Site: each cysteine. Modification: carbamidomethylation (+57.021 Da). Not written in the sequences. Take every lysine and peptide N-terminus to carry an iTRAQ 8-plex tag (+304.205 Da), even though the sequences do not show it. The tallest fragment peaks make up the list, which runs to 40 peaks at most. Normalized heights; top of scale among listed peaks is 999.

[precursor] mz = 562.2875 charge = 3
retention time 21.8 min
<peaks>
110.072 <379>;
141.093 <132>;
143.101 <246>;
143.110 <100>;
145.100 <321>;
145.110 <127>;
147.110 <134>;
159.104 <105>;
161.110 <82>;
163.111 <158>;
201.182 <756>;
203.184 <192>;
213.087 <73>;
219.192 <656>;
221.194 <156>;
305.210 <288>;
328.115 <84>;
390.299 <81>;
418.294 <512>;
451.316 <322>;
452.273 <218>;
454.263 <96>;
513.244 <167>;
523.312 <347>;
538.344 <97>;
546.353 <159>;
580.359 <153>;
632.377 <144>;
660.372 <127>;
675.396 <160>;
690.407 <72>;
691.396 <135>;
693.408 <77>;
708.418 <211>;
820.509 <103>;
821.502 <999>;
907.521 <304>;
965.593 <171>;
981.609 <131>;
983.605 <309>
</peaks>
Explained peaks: [(110.07, "Imm-H"), (305.21, "tag ion"), (451.32, "y1"), (452.27, "b1"), (513.24, "y6(2+)"), (523.31, "b2"), (538.34, "y2"), (632.38, "a3"), (660.37, "b3")]
Peptide call: FAHPDDCSK [confident]
Mods: only the fixed ones
Molecular formula: C59[13C]14H113N19[15N]2O22S
Monoisotopic mass: 1683.8500 Da
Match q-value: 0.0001
Observed mass: 1683.841 Da
Peptide ends: one end was not made by the enzyme
Order taken from the database: P4-C7

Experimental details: Derived from Penaeus vannamei. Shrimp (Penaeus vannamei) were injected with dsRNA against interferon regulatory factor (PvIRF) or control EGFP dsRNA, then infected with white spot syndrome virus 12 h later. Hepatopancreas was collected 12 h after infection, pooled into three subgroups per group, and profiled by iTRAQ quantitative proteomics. Enzyme: trypsin. Spectra from Q Exactive HF.